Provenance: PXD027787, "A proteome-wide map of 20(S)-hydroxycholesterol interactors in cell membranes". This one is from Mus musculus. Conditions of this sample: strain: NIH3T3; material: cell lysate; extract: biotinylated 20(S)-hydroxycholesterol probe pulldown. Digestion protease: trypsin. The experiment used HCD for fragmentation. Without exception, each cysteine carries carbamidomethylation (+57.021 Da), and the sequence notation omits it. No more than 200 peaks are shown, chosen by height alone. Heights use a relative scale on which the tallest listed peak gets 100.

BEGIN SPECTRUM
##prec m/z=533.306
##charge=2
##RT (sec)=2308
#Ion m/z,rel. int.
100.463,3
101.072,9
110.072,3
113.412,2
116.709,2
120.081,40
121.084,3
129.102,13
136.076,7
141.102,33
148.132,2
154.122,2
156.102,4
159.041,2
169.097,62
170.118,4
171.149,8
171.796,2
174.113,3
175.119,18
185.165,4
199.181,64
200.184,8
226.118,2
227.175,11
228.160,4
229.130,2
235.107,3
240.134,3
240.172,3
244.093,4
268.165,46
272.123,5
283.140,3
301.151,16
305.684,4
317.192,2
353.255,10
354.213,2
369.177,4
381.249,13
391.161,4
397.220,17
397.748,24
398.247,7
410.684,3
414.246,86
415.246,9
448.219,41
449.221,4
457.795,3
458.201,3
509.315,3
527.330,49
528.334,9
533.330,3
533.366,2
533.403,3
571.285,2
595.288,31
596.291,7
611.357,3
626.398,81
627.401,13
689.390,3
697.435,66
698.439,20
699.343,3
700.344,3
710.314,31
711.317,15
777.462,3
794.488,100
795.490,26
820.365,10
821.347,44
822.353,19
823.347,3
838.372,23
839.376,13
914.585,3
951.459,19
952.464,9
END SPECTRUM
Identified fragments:
- y1, 175.12
- y3, 317.19
- y4, 414.25
- y5, 527.33
- y6, 626.40
- y7, 697.44
- y8, 794.49
- y8²⁺, 397.75
- b1, 159.04
- b2, 272.12
- b3, 369.18
- y2-NH3, 229.13
- y4-NH3, 397.22
- y8-NH3, 777.46
- internal PA-CO, 141.10
- internal PA, 169.10
- internal PAA, 240.13
- internal PAV, 268.17
- internal IPAV, 381.25
- y8²⁺ iso1, 398.25
- y4 iso1, 415.25
- y5 iso1, 528.33
- y6 iso1, 627.40
- y7 iso1, 698.44
- y8 iso1, 795.49
Proposed sequence: [+43.0058]-DIPAVLPAAR, high, 85%; or none of these, very low, 15%
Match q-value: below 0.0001
Protein match: Protein YIPF3 (Yipf3, Q3UDR8)
Observed mass: 1064.597 Da